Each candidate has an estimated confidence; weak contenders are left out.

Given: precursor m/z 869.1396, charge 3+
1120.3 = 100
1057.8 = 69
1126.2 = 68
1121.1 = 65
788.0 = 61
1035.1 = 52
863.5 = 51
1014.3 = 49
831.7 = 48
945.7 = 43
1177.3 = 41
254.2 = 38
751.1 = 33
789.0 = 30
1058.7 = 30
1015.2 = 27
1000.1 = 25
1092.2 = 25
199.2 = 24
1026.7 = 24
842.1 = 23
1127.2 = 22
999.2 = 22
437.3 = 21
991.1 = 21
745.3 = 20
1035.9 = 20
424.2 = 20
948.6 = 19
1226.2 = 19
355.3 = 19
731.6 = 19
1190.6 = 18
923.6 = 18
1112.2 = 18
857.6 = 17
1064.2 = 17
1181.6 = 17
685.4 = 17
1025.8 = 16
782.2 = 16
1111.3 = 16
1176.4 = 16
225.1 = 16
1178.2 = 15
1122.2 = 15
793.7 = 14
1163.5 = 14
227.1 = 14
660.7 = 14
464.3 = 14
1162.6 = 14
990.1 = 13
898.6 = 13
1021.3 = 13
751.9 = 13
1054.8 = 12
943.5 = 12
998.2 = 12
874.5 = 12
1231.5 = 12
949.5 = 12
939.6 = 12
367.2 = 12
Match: ILQHSHGIEEER(+10)QDLTTALGLVK(+8) (confident)
PTMs: a heavy SILAC label on R12 and a heavy SILAC label on K23 | Elemental formula: C100[13C]12H187N27[15N]6O37 | Error: -0.8 ppm | Share of listed intensity explained: 47% | From protein: Rho guanine nucleotide exchange factor 2 (ARHGEF2, Q92974) | Position in protein: 401-423 | Taxon: Homo sapiens | Neutral mass: 2604.397 Da | Order not shown by the fragments: G7-E10, E11-D14, T16-A18
Marked peaks:
ion	m/z
b20(2+)	1120.3
y19(2+)	1057.8
y20(2+)	1126.2
b18(2+)	1035.1
precursor-18(3+)	863.5
y18(2+)	1014.3
y22(3+)	831.7
y17(2+)	945.7
y2	254.2
y20(3+)	751.1
a2	199.2
b14(2+)	842.1
y4	424.2
b22(2+)	1226.2
b3	355.3
y13(2+)	731.6
y9	923.6
b20-18(2+)	1111.3
b2	227.1
a4	464.3
b15(2+)	898.6
y3	367.2

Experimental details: The sample analysed here came from Homo sapiens. Mass spectrometer used: Orbitrap Fusion. Fragment tolerance: 0.5 m/z.